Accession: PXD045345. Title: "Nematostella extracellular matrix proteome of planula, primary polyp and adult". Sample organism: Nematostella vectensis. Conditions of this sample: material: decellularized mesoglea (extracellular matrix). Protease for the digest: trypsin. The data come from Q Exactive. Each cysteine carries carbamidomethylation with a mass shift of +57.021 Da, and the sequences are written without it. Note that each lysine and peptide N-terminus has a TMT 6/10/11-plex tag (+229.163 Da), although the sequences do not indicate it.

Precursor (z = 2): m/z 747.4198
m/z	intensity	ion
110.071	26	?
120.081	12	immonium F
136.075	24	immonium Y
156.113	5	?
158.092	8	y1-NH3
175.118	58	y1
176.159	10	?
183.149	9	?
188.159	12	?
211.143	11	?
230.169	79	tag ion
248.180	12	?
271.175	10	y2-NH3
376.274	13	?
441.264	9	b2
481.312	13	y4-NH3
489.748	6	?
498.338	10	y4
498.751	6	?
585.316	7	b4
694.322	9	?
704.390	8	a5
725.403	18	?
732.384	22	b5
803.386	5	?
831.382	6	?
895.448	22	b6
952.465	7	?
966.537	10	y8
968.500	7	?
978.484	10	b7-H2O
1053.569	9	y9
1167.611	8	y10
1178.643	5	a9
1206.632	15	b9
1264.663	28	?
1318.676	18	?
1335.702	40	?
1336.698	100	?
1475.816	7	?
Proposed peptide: PNSGFYTPLLR [confident, 99%]
Modifications: only the fixed ones
Chemical formula: C67[13C]4H109N16[15N]O18
Calculated monoisotopic mass: 1492.8241 Da
Intensity explained: 49%
Cleavages seen: 9 of 10
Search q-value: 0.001
Organism: Nematostella vectensis
Neutral mass: 1492.825 Da
Residues the ladder does not order: P8-L9